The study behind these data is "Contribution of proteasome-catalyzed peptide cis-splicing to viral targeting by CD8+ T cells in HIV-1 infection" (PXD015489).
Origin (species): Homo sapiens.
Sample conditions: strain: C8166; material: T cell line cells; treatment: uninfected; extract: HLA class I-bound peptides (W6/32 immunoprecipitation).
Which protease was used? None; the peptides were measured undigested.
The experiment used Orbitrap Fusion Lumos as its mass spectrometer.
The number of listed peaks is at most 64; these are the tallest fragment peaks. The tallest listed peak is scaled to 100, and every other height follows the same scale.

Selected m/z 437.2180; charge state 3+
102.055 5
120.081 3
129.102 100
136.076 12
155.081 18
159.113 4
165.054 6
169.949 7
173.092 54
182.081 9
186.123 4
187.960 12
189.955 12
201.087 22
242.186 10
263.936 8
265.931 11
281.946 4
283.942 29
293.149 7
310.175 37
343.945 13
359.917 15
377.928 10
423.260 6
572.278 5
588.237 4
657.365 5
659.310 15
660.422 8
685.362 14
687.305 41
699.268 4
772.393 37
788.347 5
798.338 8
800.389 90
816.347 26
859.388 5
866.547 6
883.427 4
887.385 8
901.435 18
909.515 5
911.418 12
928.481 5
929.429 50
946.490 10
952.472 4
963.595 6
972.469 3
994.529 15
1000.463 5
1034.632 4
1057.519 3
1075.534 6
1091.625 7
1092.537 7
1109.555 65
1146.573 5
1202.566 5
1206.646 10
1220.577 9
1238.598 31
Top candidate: AEDDRGGSVIKY - 99%
PTMs: none
Theoretical neutral mass: 1308.6310 Da
Intensity explained: 30%
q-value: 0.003
Measured neutral mass: 1308.632 Da
Annotated peaks:
m/z 182.081: y1
m/z 310.175: y2
m/z 423.260: y3
m/z 994.529: y9
m/z 1109.555: y10
m/z 1238.598: y11
m/z 201.087: b2
m/z 887.385: b9
m/z 1000.463: b10
m/z 293.149: y2-NH3
m/z 1092.537: y10-NH3
m/z 1220.577: y11-H2O
m/z 173.092: a2
m/z 859.388: a9
m/z 972.469: a10
m/z 102.055: imm E
m/z 136.076: imm Y